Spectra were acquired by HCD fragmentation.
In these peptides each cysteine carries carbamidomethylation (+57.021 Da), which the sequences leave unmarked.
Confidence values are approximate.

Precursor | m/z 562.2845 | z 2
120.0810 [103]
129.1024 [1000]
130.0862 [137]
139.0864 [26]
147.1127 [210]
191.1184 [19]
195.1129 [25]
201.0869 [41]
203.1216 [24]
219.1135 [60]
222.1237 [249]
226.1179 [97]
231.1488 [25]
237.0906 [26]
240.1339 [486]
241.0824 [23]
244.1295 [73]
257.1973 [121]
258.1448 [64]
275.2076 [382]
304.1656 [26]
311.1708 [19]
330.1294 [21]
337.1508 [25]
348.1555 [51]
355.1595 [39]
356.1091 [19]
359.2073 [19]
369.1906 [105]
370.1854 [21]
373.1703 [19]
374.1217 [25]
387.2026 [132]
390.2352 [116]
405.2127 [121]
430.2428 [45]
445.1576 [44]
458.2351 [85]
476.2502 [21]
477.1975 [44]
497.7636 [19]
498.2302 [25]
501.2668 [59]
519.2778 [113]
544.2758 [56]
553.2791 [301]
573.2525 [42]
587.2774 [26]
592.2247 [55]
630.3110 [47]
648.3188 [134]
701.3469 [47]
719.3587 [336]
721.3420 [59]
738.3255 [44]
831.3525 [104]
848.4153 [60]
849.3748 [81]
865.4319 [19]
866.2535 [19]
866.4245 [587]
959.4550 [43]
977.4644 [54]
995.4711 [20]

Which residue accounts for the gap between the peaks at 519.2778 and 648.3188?
Subtraction gives 129.0410, which matches the residue mass of glutamate (E) (129.0426).

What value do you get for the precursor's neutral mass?
Neutral mass: 1122.554 Da; formula: (m/z − 1.00728) × 2.

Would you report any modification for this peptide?
No, none to report.

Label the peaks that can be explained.
129.1024: y1-H2O
866.4245: y7
240.1339: b2-H2O
275.2076: y2
719.3587: y6
553.2791: parent-H2O^2
147.1127: y1
130.0862: y1-NH3
648.3188: y5
387.2026: b3-H2O
257.1973: y2-H2O
405.2127: b3
390.2352: y3
519.2778: y4
831.3525: b7-H2O
120.0810: imm. F
458.2351: b4-H2O
244.1295: internal DK
258.1448: b2
848.4153: y7-H2O
219.1135: internal FA
501.2668: y4-H2O
977.4644: b8
348.1555: internal FAE
701.3469: y6-H2O
630.3110: y5-H2O
477.1975: internal FAEE
445.1576: internal AEED
959.4550: b8-H2O
201.0869: internal AE
355.1595: internal EDK-H2O
587.2774: b5-H2O
374.1217: internal EED
476.2502: b4
330.1294: internal AEE
191.1184: internal FA-CO
497.7636: y8^2
356.1091: internal EED-H2O
373.1703: internal EDK

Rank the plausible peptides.
EKFAEEDKK
Match probability: 99%

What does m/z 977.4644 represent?
Ion b8 is the peak at m/z 977.4644: the first 8 residues (EKFAEEDK), charge 1+.

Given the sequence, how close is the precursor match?
The error is -1.1 ppm, given a calculated m/z of 562.2851.

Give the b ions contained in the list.
b2, b3, b4 and b8.